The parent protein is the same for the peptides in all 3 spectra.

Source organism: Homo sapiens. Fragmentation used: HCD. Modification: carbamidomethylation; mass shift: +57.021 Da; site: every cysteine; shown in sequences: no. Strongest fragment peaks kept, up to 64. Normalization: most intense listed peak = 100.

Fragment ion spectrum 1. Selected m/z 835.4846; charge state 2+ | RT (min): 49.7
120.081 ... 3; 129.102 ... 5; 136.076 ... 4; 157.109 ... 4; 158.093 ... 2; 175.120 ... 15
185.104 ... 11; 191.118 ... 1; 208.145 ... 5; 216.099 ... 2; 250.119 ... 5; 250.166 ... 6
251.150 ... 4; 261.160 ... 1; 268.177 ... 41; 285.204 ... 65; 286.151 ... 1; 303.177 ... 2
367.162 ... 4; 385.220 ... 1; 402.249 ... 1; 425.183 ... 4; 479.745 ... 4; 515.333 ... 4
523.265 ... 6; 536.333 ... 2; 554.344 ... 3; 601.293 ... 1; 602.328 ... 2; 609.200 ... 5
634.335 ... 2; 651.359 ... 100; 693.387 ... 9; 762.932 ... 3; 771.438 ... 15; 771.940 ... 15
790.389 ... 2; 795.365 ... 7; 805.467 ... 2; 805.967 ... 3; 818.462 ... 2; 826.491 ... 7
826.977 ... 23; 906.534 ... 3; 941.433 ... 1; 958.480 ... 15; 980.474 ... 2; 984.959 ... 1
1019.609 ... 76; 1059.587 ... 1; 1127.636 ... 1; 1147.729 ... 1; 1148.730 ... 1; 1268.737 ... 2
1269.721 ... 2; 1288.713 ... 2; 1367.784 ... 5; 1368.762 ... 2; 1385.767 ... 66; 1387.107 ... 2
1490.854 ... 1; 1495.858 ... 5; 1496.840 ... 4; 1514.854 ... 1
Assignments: 651.359 = b6+, 1019.609 = y8+, 1385.767 = y12+, 285.204 = b2+, 268.177 = b2-NH3+, 826.977 = prec-NH3++, 771.940 = y13++ M+1, 175.120 = y1+, 771.438 = y13++, 693.387 = y12++, 826.491 = prec-H2O++, 1367.784 = b12+, 1495.858 = b13+, 515.333 = y4+, 157.109 = y1-H2O+, 367.162 = int(PPGD), 906.534 = y7+, 120.081 = imm. F, 762.932 = y13-NH3++, 1288.713 = y11+, 1268.737 = b11+, 303.177 = y2+, 536.333 = b5+, 158.093 = y1-NH3+, 634.335 = b6-NH3+, 385.220 = y3-NH3+, 402.249 = y3+, 286.151 = y2-NH3+, 261.160 = int(FL)
Interpretation: KRPPGDIMFLLVQR (confident, 99%)

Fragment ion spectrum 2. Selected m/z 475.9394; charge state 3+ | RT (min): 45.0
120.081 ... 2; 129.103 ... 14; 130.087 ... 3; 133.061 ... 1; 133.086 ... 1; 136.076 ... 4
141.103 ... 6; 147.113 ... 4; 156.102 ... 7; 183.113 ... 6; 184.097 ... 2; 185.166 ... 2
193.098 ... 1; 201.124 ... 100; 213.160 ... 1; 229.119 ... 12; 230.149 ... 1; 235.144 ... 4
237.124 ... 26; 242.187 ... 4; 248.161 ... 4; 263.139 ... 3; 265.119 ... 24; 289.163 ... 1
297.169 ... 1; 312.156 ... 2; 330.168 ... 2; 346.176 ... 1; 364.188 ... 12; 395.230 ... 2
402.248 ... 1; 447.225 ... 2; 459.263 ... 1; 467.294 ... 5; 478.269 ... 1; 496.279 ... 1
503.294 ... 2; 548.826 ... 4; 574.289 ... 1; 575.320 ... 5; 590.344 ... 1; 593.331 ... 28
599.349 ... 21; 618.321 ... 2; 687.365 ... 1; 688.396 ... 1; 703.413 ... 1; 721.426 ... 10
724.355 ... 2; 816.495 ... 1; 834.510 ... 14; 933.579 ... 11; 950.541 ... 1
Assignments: 201.124 = a2+, 593.331 = y5+, 237.124 = int(TY-CO), 265.119 = int(TY), 599.349 = y10++, 834.510 = y7+, 129.103 = y1-H2O+, 364.188 = int(TYV), 229.119 = b2+, 933.579 = y8+, 721.426 = y6+, 467.294 = y8++, 575.320 = y5-H2O+, 242.187 = int(LK), 136.076 = imm. Y, 548.826 = y9++, 147.113 = y1+, 235.144 = int(YV-CO), 248.161 = y2+, 130.087 = y1-NH3+, 263.139 = int(YV), 120.081 = imm. F, 447.225 = int(PTFT), 330.168 = b3+, 185.166 = int(VL-CO), 312.156 = b3-H2O+, 395.230 = y3+, 703.413 = y6-H2O+, 574.289 = b5-H2O+, 496.279 = y4+, 346.176 = int(PTF), 213.160 = int(VL), 297.169 = y5++, 230.149 = y2-H2O+, 816.495 = y7-H2O+, 478.269 = y4-H2O+, 590.344 = y10-H2O++
Interpretation: DITYVLKPTFTK (confident, 99%)

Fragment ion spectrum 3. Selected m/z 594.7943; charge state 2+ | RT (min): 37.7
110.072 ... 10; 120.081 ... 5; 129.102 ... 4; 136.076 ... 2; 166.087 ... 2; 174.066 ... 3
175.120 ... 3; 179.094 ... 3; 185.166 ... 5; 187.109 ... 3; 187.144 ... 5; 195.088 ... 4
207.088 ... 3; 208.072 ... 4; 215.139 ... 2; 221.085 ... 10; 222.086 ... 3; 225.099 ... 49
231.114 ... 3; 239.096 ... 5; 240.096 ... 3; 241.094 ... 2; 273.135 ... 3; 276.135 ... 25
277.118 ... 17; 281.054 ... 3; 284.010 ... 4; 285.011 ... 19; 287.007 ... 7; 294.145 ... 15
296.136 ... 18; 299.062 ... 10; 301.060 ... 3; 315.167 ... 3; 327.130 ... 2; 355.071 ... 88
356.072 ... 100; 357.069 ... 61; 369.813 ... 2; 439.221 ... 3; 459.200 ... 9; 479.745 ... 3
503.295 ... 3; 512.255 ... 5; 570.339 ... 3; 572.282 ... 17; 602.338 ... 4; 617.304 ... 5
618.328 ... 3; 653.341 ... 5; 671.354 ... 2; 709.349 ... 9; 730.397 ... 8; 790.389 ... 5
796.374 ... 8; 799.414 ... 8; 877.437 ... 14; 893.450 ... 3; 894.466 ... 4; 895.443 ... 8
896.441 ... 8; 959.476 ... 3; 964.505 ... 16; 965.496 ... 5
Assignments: 225.099 = b2+, 276.135 = y2-H2O+, 296.136 = b3+, 277.118 = y2-NH3+, 572.282 = b5+, 964.505 = y8+, 294.145 = y2+, 877.437 = b8-H2O+, 110.072 = imm. H, 709.349 = b6+, 459.200 = b4+, 896.441 = b8+ M+1, 895.443 = b8+, 796.374 = b7+, 730.397 = y6+, 120.081 = imm. F, 512.255 = b9++, 617.304 = y5+, 893.450 = y7+, 315.167 = int(SVQ), 207.088 = b2-H2O+, 439.221 = b8-H2O++, 166.087 = y1+, 136.076 = imm. Y
Interpretation: SHAYIHSVQF (confident, 99%)

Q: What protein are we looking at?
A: Ubiquitin carboxyl-terminal hydrolase 39 (USP39, Q53GS9).

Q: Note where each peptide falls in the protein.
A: SHAYIHSVQF (150-159), DITYVLKPTFTK (188-199), KRPPGDIMFLLVQR (263-276).

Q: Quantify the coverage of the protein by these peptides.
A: Coverage = 36/565 residues = 6%.